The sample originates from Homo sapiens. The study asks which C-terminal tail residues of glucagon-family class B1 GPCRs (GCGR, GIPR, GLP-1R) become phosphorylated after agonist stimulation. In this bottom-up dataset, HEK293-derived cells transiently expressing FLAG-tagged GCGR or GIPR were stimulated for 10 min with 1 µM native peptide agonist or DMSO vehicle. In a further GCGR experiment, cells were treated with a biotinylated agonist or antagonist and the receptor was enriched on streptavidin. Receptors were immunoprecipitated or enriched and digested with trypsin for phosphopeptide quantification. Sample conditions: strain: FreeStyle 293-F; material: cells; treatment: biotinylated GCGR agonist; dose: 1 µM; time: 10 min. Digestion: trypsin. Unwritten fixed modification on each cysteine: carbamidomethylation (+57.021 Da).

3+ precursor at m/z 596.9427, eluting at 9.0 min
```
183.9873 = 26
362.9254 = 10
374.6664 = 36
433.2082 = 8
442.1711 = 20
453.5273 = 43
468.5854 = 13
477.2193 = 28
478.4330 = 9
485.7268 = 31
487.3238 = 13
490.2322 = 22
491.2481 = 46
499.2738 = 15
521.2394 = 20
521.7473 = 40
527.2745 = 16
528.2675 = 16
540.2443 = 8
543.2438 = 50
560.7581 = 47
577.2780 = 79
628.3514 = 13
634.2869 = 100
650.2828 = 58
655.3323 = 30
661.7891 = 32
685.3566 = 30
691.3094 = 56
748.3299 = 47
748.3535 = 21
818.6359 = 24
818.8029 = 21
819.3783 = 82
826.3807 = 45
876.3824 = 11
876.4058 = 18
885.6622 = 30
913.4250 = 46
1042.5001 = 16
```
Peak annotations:
y5 433.21
y6 +G 490.23
y7 +S 577.28
y8 +G 634.29
y9 +G 691.31
y10 +G 748.33
y10²⁺ 374.67
y11 +A 819.38
y12 +G 876.38
b7 527.27
b9 +AG 655.33
b12 +GGG 826.38
b13 +S 913.43
b14²⁺ +G 485.73
b15²⁺ +A 521.24
b19²⁺ 650.28
b14-NH3²⁺ 477.22
a7 499.27
Candidate sequences: {"RGGGAAGAGGGGSGAGGGSGGSGGR": "90%"}
Mods: none
Error: +3.1 ppm
Share of listed intensity explained: 57%
Backbone bonds with an ion: 11 of 24
From protein: Kelch domain-containing protein 10 (KLHDC10, Q6PID8)
Protein positions: 13-37
Species: Homo sapiens
Precursor neutral mass: 1787.806 Da